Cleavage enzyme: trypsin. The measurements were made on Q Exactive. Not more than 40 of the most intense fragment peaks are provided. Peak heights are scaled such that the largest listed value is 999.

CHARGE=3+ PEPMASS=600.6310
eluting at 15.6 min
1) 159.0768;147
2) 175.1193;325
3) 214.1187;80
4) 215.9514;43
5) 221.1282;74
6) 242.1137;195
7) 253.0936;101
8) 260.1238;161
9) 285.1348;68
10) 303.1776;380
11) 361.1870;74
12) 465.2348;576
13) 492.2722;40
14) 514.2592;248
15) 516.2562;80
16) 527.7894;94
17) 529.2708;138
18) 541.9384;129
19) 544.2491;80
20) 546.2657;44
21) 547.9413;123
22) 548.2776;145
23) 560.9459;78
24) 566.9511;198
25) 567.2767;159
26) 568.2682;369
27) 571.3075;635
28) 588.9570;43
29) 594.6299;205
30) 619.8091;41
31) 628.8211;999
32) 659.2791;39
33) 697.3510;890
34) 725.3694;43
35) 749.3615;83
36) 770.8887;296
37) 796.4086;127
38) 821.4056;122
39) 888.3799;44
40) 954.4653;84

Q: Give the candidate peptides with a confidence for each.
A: TGTFHDSAAVAGRPEQR
Assignment confidence: 99%

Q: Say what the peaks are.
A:
y1: 175.1193
y2: 303.1776
y4: 529.2708
y9(2+): 492.2722
y10(2+): 527.7894
y11(2+): 571.3075
y12(2+): 628.8211
y13(2+): 697.3510
y14(2+): 770.8887
y14(3+): 514.2592
y15(2+): 821.4056
y15(3+): 547.9413
y16(3+): 566.9511
b2: 159.0768
b3: 260.1238
b5: 544.2491
b6: 659.2791
b9: 888.3799
b15(2+): 749.3615
y6-17: 725.3694
y7-17: 796.4086
y12-18(2+): 619.8091
b3-18: 242.1137
a5: 516.2562
prec-18(3+): 594.6299
int(HD): 253.0936
int(FH): 285.1348
y15(3+) M+1: 548.2776